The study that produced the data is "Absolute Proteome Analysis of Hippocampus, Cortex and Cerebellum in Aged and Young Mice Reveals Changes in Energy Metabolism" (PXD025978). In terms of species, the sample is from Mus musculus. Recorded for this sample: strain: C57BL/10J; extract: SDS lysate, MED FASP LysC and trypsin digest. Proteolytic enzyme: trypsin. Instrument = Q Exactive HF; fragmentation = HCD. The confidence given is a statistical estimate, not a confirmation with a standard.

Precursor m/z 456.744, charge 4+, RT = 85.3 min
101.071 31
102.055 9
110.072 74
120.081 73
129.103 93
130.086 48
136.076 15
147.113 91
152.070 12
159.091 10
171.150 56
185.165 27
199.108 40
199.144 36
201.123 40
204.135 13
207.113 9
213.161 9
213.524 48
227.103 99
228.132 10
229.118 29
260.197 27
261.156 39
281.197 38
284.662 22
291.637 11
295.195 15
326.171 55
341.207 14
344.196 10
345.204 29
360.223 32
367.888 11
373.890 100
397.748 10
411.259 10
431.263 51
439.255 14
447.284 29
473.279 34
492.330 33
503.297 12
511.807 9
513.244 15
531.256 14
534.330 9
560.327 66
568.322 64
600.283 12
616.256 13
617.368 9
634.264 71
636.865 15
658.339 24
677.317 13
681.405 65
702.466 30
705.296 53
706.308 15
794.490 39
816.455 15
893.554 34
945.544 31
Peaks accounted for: {"y1+": 147.113, "y2+": 204.135, "y3+": 261.156, "y4+": 360.223, "y5+": 431.263, "y6+": 568.322, "y6++": 284.662, "y7+": 681.405, "y7++": 341.207, "y8+": 794.490, "y8++": 397.748, "y9+": 893.554, "y9++": 447.284, "y10++": 511.807, "y11++": 560.327, "y11+++": 373.890, "b4+": 531.256, "b5+": 634.264, "b6+": 705.296, "y1-H2O+": 129.103, "y1-NH3+": 130.086, "y10-NH3++": 503.297, "b4-H2O+": 513.244, "b5-H2O+": 616.256, "internal VI-CO": 185.165, "internal PE-CO": 199.108, "internal EV-CO": 201.123, "internal VI": 213.161, "internal PE": 227.103, "internal EV": 229.118, "internal PEV": 326.171, "internal PEVI": 439.255, "immonium E": 102.055, "immonium H": 110.072, "immonium W": 159.091}
Candidate peptides:
  KWDTCAPEVILHAVGGK	very high
Calculated mass: 1822.9400 Da | Explained intensity: 67% | Cleavages seen: 13 of 16 | Protein match: 3'(2'),5'-bisphosphate nucleotidase 1 (Bpnt1, Q9Z0S1) | Residues: 245-261 | Organism: Mus musculus | Order not fixed by the main ion series: K1-T4